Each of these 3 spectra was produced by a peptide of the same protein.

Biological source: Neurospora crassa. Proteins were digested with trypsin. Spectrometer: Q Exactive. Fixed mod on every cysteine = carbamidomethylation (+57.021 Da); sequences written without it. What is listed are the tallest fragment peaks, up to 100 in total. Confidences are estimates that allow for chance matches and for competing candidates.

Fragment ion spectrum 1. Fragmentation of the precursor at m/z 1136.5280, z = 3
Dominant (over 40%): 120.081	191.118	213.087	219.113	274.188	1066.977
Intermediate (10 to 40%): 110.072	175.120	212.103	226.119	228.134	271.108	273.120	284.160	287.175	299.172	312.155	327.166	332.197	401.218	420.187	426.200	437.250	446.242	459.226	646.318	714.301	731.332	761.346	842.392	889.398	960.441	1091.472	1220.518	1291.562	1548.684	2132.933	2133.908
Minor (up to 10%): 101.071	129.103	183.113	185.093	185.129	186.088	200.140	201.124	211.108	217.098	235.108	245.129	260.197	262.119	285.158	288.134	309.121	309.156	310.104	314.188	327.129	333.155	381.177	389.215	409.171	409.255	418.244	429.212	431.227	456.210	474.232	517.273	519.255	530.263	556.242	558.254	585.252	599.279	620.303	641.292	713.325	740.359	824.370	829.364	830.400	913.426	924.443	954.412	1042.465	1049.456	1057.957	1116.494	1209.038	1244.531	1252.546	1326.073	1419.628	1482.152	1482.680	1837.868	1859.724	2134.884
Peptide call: FALNPDVFSGQVPQTEEEKAEMAQDEQDVR (confidence 99%)
Fragment annotation:
- imm. Q, 101.071
- imm. F, 120.081
- y1, 175.120
- internal PD-28, 185.093
- internal AL, 185.129
- internal GQ, 186.088
- a2, 191.118
- internal KA, 200.140
- internal NP, 212.103
- internal PD, 213.087
- internal FS-18, 217.098
- b2, 219.113
- internal PQ, 226.119
- internal LN, 228.134
- internal FS, 235.108
- internal SGQ, 273.120
- y2, 274.188
- internal GQV, 285.158
- internal ALN, 299.172
- internal PQT-18, 309.156
- internal PDV, 312.155
- b3-18, 314.188
- internal NPD, 327.129
- internal PQT, 327.166
- b3, 332.197
- y6^2+, 381.177
- y3, 389.215
- a4, 418.244
- internal FSGQ, 420.187
- internal NPDV, 426.200
- b4-17, 429.212
- b4, 446.242
- internal PQTE, 456.210
- internal PDVF, 459.226
- y4, 517.273
- internal PQTEE, 585.252
- b6-17, 641.292
- y5, 646.318
- b7-17, 740.359
- y6, 761.346
- y7, 889.398
- y16^2+, 954.412
- y8, 960.441
- y18-18^2+, 1057.957
- y18^2+, 1066.977
- y9, 1091.472
- y19^2+, 1116.494
- y21^2+, 1209.038
- y10, 1220.518
- y22^2+, 1252.546
- y11, 1291.562
- y23^2+, 1326.073
- y12, 1419.628
- y13, 1548.684
- y18, 2132.933

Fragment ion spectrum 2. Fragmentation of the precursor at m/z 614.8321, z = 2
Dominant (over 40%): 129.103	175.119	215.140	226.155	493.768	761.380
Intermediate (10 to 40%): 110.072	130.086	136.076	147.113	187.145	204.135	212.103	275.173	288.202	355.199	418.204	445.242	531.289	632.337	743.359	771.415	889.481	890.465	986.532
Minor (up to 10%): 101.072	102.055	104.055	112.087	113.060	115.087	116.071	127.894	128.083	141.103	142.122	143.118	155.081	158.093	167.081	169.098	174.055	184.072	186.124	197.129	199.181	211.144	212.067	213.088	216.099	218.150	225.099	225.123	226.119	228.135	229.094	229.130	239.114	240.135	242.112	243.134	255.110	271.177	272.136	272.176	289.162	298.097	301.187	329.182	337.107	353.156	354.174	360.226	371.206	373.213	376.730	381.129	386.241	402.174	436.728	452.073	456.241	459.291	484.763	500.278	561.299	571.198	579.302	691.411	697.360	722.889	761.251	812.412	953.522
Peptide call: ELPKETIQDR (confidence 99%)
Fragment annotation:
- imm. Q, 101.072
- a1, 102.055
- imm. R-17, 112.087
- y1-17, 158.093
- y1, 175.119
- internal LP, 211.144
- a2, 215.140
- b2-18, 225.123
- internal PK, 226.155
- b2, 243.134
- y2-18, 272.136
- internal PKE, 355.199
- y3, 418.204
- y7-17^2+, 436.728
- y7^2+, 445.242
- y8-18^2+, 484.763
- y8^2+, 493.768
- y4, 531.289
- y5, 632.337
- y6, 761.380
- y7, 889.481
- y8, 986.532

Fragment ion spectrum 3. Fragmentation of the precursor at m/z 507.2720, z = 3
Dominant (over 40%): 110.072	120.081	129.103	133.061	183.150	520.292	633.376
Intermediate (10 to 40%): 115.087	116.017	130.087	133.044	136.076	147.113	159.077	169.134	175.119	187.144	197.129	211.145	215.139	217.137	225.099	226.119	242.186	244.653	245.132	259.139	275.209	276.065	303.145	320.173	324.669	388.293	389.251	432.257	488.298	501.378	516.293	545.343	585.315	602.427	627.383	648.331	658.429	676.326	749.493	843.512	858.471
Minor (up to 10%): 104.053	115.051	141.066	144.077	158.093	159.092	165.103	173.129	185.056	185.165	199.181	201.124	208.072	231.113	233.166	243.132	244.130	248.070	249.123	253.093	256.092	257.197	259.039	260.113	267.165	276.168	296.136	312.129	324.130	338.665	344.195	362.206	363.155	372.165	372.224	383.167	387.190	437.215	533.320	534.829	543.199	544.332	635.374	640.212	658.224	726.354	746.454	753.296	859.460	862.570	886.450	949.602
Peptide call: DCASHSLFTLLKK (confidence 99%)
Fragment annotation:
- imm. H, 110.072
- imm. F, 120.081
- y1-18, 129.103
- y1-17, 130.087
- imm. C(cam), 133.044
- y1, 147.113
- a2, 248.070
- y2-18, 257.197
- y2, 275.209
- b2, 276.065
- internal ASH, 296.136
- internal SHS, 312.129
- internal LFT-18, 344.195
- internal LFT, 362.206
- internal ASHS, 383.167
- y3, 388.293
- y4, 501.378
- y9-18^2+, 534.829
- y5, 602.427
- b6-18, 640.212
- b6, 658.224
- y6, 749.493
- b7-18, 753.296
- y7, 862.570
- y8, 949.602

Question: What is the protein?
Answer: Clustered mitochondria protein homolog (clu1, Q7RY84).

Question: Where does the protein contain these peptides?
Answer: DCASHSLFTLLKK (268-280), ELPKETIQDR (362-371), FALNPDVFSGQVPQTEEEKAEMAQDEQDVR (690-719).

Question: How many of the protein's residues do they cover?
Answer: Sequence coverage: 53/1282 residues, 4%.